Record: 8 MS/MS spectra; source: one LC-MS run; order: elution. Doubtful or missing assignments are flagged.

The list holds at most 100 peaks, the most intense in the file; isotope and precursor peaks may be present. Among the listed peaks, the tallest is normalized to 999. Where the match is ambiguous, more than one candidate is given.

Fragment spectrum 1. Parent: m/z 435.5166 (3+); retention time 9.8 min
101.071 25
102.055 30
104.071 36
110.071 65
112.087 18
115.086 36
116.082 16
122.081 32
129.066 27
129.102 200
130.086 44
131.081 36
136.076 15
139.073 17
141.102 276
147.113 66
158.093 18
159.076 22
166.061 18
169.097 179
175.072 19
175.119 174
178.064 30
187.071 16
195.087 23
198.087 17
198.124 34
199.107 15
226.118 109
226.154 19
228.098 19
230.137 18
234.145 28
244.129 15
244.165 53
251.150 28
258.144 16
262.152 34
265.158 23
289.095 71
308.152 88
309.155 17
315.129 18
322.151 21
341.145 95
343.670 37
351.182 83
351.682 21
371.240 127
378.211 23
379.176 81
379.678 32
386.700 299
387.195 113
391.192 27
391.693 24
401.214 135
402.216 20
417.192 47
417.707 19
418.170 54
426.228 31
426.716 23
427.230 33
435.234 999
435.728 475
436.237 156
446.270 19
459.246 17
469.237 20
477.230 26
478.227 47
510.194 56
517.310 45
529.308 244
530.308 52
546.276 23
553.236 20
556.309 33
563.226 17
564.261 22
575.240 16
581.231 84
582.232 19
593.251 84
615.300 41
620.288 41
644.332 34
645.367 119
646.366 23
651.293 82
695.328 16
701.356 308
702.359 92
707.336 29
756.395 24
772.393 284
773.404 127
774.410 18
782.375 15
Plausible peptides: no peptide assigned

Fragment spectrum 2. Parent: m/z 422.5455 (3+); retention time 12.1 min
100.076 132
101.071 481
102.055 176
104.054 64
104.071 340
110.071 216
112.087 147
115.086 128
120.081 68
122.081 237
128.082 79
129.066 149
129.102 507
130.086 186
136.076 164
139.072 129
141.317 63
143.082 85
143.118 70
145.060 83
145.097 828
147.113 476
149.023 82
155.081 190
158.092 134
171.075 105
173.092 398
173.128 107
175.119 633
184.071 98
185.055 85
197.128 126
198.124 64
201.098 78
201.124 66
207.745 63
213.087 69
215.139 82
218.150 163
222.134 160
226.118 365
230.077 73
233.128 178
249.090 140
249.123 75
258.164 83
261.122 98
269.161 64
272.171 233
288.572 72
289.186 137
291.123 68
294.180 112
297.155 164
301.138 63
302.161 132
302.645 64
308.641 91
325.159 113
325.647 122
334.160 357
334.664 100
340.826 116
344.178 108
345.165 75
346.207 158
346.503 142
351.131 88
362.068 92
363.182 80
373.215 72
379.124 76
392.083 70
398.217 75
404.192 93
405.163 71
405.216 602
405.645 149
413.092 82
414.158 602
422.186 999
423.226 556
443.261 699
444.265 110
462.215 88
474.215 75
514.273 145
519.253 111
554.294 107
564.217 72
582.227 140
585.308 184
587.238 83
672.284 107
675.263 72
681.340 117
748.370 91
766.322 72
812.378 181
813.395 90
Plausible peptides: {"GQHDGSLQPGAAK": 0.90}
Modifications: none
Calculated monoisotopic mass: 1264.6160 Da
Mass error: -1.1 ppm
Ions assigned: 145.097: y3 2+, 443.261: y5, 129.102: y1-H2O, 101.071: imm(Q), 147.113: y1, 226.118: PGA internal, 110.071: imm(H), 130.086: y1-NH3, 297.155: PGAA internal, 218.150: y2, 222.134: y5 2+, 346.207: y4, 582.227: b6, 289.186: y3, 158.092: a2, 444.265: y5 13C, 554.294: y6-NH3, 564.217: b6-H2O, 201.124: y2-NH3

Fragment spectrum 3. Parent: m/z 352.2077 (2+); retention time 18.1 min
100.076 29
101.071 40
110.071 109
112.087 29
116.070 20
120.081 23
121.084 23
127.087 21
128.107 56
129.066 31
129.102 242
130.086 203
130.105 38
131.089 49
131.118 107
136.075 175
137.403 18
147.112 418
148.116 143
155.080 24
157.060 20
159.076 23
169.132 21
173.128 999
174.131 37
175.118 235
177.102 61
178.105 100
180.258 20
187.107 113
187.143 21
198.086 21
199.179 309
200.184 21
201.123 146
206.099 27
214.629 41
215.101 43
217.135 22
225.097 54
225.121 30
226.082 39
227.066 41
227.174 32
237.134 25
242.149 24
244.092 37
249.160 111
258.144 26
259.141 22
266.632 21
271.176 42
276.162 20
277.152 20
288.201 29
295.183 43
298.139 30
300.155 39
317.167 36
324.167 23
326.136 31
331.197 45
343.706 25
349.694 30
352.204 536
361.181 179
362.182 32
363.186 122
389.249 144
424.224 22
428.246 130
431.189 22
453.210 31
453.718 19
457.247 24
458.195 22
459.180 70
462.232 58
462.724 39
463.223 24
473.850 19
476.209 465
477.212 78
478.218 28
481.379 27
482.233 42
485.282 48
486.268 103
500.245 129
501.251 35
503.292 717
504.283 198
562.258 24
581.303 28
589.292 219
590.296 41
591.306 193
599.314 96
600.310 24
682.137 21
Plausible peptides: {"LSGGLTR": 0.50, "anything else": 0.50}
Ions assigned: 173.128: a2, 503.292: y5, 175.118: y1, 201.123: b2, 389.249: y3, 428.246: b5, 486.268: y5-NH3, 485.282: y5-H2O, 174.131: a2 13C, 112.087: imm(R-NH3), 258.144: b3, 259.141: y2-NH3, 276.162: y2

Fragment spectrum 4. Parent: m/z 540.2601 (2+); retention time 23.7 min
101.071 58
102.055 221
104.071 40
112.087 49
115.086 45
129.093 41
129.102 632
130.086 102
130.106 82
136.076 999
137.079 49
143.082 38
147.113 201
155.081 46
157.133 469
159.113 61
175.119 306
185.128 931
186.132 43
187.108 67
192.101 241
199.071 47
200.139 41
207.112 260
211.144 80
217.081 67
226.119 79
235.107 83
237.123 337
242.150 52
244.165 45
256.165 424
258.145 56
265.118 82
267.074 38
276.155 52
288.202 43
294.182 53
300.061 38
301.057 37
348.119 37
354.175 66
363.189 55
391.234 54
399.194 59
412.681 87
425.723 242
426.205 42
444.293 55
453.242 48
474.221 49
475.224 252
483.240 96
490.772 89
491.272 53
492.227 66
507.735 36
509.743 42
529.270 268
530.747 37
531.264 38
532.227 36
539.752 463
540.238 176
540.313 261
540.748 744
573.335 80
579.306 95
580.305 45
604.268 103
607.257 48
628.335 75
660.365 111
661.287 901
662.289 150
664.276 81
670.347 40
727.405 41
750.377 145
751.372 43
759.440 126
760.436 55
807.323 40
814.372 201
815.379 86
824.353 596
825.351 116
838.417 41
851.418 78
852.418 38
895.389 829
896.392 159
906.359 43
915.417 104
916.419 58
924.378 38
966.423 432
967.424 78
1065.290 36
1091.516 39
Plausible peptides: unknown

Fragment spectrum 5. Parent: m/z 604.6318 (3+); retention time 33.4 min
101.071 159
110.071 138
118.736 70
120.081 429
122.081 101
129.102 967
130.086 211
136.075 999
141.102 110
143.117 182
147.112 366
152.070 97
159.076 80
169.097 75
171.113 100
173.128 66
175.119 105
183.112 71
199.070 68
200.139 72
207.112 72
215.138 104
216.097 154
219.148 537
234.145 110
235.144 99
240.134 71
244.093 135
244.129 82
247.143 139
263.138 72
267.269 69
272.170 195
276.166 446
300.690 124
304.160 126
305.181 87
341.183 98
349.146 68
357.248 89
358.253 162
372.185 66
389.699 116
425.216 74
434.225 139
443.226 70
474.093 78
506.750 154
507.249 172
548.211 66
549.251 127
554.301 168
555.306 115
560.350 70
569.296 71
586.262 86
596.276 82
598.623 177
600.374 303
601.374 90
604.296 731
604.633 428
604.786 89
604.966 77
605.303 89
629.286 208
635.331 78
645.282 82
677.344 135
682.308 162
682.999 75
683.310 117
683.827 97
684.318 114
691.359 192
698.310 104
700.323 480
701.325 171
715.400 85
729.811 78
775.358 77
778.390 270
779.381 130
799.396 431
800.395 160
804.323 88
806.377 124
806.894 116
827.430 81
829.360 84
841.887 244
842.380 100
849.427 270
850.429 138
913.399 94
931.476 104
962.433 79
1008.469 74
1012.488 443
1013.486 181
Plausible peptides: not identified

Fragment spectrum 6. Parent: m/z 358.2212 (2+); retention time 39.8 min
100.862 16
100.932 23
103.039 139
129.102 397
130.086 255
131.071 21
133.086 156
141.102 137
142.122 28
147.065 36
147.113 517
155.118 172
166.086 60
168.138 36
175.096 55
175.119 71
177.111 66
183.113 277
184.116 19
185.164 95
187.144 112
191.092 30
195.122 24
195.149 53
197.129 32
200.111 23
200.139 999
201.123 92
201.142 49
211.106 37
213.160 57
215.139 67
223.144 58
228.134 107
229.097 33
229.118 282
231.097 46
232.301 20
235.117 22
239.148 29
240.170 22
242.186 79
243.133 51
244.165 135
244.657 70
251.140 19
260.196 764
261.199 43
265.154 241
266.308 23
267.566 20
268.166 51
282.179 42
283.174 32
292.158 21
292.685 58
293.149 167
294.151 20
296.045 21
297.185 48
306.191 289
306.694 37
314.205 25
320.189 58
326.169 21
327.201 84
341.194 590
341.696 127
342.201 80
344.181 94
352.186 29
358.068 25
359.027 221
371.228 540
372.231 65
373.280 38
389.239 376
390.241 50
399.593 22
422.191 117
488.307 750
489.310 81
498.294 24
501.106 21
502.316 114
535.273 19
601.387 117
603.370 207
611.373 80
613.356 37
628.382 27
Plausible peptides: no reliable match

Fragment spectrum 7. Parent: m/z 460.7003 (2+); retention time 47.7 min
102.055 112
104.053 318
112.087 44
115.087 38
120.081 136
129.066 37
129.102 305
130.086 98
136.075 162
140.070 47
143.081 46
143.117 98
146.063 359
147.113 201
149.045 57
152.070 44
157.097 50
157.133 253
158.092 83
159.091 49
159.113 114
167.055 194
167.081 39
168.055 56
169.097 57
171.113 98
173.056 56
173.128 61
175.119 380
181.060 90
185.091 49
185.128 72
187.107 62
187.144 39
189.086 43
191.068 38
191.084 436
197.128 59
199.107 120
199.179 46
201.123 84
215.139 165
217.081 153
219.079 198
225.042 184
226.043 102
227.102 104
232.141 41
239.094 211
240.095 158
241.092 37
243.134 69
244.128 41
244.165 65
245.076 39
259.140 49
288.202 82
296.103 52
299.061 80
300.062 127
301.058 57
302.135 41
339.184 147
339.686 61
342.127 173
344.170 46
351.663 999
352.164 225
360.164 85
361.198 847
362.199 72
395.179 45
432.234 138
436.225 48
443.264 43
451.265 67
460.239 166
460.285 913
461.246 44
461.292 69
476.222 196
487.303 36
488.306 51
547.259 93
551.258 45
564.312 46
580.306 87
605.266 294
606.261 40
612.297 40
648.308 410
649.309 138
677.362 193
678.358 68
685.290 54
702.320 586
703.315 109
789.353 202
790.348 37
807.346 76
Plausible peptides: {"MSPEDWR": 0.95}
Modifications: none
Calculated monoisotopic mass: 919.3858 Da
Mass error: +0.3 ppm
Ions assigned: 351.663: y5 2+, 361.198: y2, 702.320: y5, 191.084: a2, 175.119: y1, 104.053: imm(M), 605.266: y4, 352.164: y5 2+ 13C, 789.353: y6, 219.079: b2, 476.222: y3, 342.127: PED internal, 102.055: imm(E), 158.092: y1-NH3, 362.199: y2 13C, 685.290: y5-NH3, 159.091: imm(W), 344.170: y2-NH3, 395.179: y6 2+, 112.087: imm(R-NH3)

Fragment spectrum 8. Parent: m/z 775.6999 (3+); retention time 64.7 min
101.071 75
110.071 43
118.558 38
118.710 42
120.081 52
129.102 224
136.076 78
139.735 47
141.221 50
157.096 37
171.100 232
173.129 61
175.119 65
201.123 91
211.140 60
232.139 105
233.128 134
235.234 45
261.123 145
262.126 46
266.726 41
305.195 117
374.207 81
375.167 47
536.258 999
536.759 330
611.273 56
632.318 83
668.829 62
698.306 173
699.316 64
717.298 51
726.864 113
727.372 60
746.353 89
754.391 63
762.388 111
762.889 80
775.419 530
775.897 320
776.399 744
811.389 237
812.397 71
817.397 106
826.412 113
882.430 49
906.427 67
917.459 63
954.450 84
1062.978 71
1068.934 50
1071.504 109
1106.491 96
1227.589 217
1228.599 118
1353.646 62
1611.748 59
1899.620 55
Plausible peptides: {"ISDDDQQAVQASLHANPAAMSR": 0.99}
Modifications: none
Calculated monoisotopic mass: 2324.0815 Da
Mass error: -1.6 ppm
Ions assigned: 726.864: y14 2+, 826.412: y16 2+, 762.388: y15 2+, 817.397: y8, 1106.491: y21 2+, 201.123: b2, 746.353: y7, 954.450: y9, 632.318: y6, 762.889: y15 2+ 13C, 101.071: imm(Q), 1062.978: y20 2+, 175.119: y1, 1353.646: y13, 668.829: y13-NH3 2+, 173.129: a2, 727.372: y14 2+ 13C, 110.071: imm(H)

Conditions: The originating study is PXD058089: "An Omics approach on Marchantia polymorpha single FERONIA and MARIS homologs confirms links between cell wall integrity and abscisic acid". Derived from Marchantia polymorpha. The protein sample was treated with trypsin for digestion. Instrument: Q Exactive Plus (fragmentation by HCD).